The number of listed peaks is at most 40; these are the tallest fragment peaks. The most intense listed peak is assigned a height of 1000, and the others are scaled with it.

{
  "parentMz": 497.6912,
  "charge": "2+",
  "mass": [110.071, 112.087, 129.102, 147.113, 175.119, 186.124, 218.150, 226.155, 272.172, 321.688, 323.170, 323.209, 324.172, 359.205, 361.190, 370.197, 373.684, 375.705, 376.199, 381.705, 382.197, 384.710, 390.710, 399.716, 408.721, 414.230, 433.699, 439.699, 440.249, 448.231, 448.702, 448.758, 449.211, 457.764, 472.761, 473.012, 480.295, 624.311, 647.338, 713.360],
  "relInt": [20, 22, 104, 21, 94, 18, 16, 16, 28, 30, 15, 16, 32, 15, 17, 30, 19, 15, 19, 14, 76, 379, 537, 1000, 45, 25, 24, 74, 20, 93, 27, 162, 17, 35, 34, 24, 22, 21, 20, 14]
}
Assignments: -
Ranked matches: unidentified

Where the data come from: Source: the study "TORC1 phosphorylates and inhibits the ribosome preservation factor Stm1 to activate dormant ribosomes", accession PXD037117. Organisms in this study: Saccharomyces cerevisiae and Homo sapiens. The sample: extract: phosphopeptides (Fe(III)-IMAC enrichment). Note that the instrument was Orbitrap Fusion Lumos.